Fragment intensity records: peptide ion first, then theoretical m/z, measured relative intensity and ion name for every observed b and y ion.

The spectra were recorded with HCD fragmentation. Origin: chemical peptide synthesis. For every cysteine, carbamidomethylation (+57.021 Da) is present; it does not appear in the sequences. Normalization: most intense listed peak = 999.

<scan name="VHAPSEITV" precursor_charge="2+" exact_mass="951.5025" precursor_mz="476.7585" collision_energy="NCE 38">
<mz>110.071 118.086 219.134 237.135 308.172 418.219 427.224 492.257 621.299 734.383</mz>
<intensity>80 250 529 659 999 20 120 60 430 90</intensity>
<ann>"imm(H)" "y1+" "y2+" "b2+" "b3+" "b8++" "y8++" "b5+" "b6+" "b7+"</ann>
</scan>

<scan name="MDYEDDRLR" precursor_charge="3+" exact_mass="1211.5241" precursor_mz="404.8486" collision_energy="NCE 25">
<mz>175.119 222.656 247.075 280.169 337.683 402.204 483.736 541.249</mz>
<intensity>20 60 50 210 40 60 529 999</intensity>
<ann>"y1+" "y3++" "b2+" "y4++" "y5++" "y6++" "y7++" "y8++"</ann>
</scan>

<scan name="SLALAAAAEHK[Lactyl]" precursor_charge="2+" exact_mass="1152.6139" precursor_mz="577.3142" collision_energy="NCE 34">
<mz>110.071 201.123 219.134 272.160 356.193 385.245 527.319 798.436 882.468 953.505</mz>
<intensity>421 64 52 591 430 45 108 118 999 333</intensity>
<ann>"imm(H)" "b2+" "y1+" "b3+" "y2+" "b4+" "b6+" "b9+" "y8+" "y9+"</ann>
</scan>